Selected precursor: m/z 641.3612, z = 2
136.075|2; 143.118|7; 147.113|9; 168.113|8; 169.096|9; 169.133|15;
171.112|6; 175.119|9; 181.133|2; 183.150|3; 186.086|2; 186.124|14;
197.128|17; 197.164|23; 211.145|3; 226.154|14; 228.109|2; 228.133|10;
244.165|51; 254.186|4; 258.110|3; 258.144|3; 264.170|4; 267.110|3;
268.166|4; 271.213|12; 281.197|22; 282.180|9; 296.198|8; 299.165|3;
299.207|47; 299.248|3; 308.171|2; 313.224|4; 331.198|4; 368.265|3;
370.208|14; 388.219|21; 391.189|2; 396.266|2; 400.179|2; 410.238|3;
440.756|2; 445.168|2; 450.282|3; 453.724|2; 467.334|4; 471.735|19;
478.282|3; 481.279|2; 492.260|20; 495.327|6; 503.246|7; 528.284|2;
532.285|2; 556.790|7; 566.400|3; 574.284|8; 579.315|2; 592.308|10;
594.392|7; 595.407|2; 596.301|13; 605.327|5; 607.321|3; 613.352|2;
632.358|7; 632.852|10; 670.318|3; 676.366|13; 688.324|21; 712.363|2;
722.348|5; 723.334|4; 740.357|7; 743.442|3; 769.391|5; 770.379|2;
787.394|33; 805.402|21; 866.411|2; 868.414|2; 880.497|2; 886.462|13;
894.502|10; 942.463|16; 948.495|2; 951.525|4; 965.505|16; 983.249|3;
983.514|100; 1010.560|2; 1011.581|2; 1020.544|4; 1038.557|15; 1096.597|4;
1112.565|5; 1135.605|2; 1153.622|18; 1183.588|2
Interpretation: KGLPVVNADGSPK
How sure: 99%
Alternative assignments: nothing close
Mods: none | Molecular formula: C56H96N16O18 | Theoretical neutral mass: 1280.7089 Da | Matched intensity: 71% | Cleavages seen: 12 of 12 | From protein: ABC-type sugar transporter, periplasmic component, probable sugar binding (Rmet_2229, Q1LL68) | Location: 366-378 | Species: Cupriavidus metallidurans
Fragment assignments: y10 at 983.514, y2 at 244.165, b3 at 299.207, y8 at 787.394, b3-H2O at 281.197, y7 at 688.324, y4 at 388.219, y10++ at 492.260, y12 at 1153.622, PV internal at 197.128, y10-H2O at 965.505, PV-CO internal at 169.133, b11 at 1038.557, y2-H2O at 226.154, y4-H2O at 370.208, b2 at 186.124, y9 at 886.462, PVVNAD internal at 596.301, a3 at 271.213, b9 at 894.502, precursor-NH3++ at 632.852, b2-NH3 at 169.096, b3-NH3 at 282.180, y1 at 147.113, PVV internal at 296.198, y6 at 574.284, b2-H2O at 168.113, precursor-H2O++ at 632.358, b6 at 594.392, y5 at 503.246, b5 at 495.327, y8-H2O at 769.391, b10 at 951.525, b11-H2O at 1020.544, a5 at 467.334, y3 at 331.198, GLP internal at 268.166, y11 at 1096.597, PVVN internal at 410.238, y7-H2O at 670.318, a6 at 566.400, LP internal at 211.145, LP-CO internal at 183.150, NA internal at 186.086, a11 at 1010.560, PVVNA internal at 481.279, b12 at 1135.605
Looks chimeric with: VAGLHEALTSER, 2+, precursor 641.84. Ions: b2 at 171.112, y1 at 175.119, b3 at 228.133, y5 at 605.327, b6 at 607.321, y6 at 676.366, y7 at 805.402, y8 at 942.463, y10 at 1112.565

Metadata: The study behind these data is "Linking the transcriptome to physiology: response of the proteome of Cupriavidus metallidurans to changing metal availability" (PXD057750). The biological source of the sample is Cupriavidus metallidurans CH34. Experimental condition: medium: Tris-buffered mineral salt medium with sodium gluconate. For digestion, trypsin was used. Acquisition: HCD on Orbitrap Exploris 480.